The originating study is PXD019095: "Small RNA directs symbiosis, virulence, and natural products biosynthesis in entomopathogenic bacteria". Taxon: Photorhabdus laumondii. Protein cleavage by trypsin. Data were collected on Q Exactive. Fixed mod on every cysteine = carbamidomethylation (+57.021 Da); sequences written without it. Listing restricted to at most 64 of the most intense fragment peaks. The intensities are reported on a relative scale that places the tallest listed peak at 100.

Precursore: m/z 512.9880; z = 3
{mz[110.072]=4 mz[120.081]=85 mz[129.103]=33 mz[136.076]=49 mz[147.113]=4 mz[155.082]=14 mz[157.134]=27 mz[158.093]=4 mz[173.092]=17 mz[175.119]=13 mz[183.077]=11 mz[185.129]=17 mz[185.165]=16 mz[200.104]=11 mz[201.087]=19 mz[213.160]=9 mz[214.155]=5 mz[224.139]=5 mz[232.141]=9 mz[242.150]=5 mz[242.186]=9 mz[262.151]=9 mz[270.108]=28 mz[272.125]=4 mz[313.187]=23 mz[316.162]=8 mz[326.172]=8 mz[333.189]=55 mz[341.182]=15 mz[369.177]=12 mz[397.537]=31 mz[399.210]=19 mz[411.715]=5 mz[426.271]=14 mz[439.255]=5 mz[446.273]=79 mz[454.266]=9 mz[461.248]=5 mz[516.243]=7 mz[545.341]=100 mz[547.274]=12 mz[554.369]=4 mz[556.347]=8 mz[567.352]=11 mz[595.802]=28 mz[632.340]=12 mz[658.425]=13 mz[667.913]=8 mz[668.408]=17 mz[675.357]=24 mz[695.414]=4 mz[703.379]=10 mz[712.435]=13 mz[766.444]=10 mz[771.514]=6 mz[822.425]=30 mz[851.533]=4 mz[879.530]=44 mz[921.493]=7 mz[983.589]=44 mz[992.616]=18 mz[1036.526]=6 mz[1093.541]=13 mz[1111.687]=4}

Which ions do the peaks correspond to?
175.12: y1, 232.14: y2, 333.19: y3, 446.27: y4, 545.34: y5, 658.43: y6, 771.51: y7, 983.59: y9, 1111.69: y10, 556.35: y10²⁺, 712.44: y13²⁺, 185.13: b2, 313.19: b3, 426.27: b4, 554.37: b5, 766.44: b7, 879.53: b8, 992.62: b9, 158.09: y1-NH3, 316.16: y3-NH3, 667.91: y12-H2O²⁺, 668.41: y12-NH3²⁺, 157.13: a2, 851.53: a8, 185.17: int(IV-CO), 200.10: int(AQ), 213.16: int(IV), 214.16: int(QL-CO), 242.15: int(QL), 242.19: int(LK), 326.17: int(PDL), 341.18: int(KPD), 439.26: int(PDLI), 454.27: int(LKPD)

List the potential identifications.
- LAQLKPDLIVITGR | 99%
Probable second peptide in the scan: EAFPGDVFYLHSR, charge 3, m/z 513.25; its peaks: 201.09: b2, 262.15: y2, 399.21: y3, 675.36: y5, 822.43: y6, 921.49: y7, 1036.53: y8, 1093.54: y9